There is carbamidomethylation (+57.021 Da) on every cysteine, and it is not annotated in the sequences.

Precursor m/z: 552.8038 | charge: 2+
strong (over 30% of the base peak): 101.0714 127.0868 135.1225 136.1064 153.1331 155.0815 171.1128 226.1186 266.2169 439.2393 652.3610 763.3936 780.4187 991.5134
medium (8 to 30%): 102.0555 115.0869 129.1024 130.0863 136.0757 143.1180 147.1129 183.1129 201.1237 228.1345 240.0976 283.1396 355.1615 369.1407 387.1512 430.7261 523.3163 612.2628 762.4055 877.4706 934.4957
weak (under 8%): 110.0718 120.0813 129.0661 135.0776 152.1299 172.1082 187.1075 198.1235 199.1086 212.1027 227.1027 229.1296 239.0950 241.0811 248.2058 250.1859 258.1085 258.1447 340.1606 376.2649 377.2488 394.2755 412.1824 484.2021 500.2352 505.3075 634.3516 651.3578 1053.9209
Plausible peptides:
  LGGPQEEQIK(+6) (confident)
Elemental formula: C41[13C]6H79N13O17
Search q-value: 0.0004
Neutral mass: 1103.593 Da
Explained peaks:
153.1331: y1
266.2169: y2
394.2755: y3
523.3163: y4
652.3610: y5
780.4187: y6
877.4706: y7
439.2393: y7++
934.4957: y8
991.5134: y9
171.1128: b2
228.1345: b3
135.1225: y1-H2O
136.1064: y1-NH3
248.2058: y2-H2O
376.2649: y3-H2O
377.2488: y3-NH3
505.3075: y4-H2O
634.3516: y5-H2O
762.4055: y6-H2O
763.3936: y6-NH3
430.7261: y7-NH3++
143.1180: a2
127.0868: internal-GP-CO
155.0815: internal-GP
198.1235: internal-PQ-CO
212.1027: internal-GGP
226.1186: internal-PQ
240.0976: internal-QE-H2O
258.1085: internal-QE
283.1396: internal-GPQ
340.1606: internal-GGPQ
355.1615: internal-PQE
369.1407: internal-QEE-H2O
387.1512: internal-QEE
412.1824: internal-GPQE
484.2021: internal-PQEE
500.2352: internal-EEQI
612.2628: internal-PQEEQ
101.0714: imm. Q
102.0555: imm. E

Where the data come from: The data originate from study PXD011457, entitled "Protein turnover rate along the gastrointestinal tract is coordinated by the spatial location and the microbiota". The origin of the sample is Mus musculus. The sample: treatment: germ-free. Digestion: trypsin. Ion dissociation was performed by HCD.